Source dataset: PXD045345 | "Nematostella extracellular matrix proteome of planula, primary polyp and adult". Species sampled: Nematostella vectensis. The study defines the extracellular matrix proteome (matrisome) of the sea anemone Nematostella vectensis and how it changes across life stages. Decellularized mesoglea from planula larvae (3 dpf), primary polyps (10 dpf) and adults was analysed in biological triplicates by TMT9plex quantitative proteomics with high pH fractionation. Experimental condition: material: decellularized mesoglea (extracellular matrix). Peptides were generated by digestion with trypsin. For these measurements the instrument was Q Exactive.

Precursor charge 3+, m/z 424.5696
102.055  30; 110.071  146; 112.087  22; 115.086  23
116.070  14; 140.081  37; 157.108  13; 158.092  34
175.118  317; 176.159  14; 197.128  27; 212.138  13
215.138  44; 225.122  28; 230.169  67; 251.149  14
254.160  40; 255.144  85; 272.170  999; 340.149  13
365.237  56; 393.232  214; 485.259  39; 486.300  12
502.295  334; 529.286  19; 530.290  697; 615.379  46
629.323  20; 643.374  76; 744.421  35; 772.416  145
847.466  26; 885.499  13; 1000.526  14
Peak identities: 175.118 [y1], 272.170 [y2], 629.323 [y5], 393.232 [b1], 530.290 [b2], 643.374 [b3], 772.416 [b4], 885.499 [b5], 1000.526 [b6], 157.108 [y1-18], 158.092 [y1-17], 254.160 [y2-18], 255.144 [y2-17], 365.237 [a1], 502.295 [a2], 615.379 [a3], 744.421 [a4], 251.149 [int(HI)], 102.055 [immonium E], 110.071 [immonium H], 112.087 [immonium R-17], 230.169 [tag ion]
Match: [+229.1629]-YHIELDPR
Assignment confidence: confident, 99%
Close rivals: none
Molecular formula: C55[13C]4H91N14[15N]O16 | Calculated mass: 1270.6873 Da | Intensity explained: 92% | Bond coverage: 7 of 7 | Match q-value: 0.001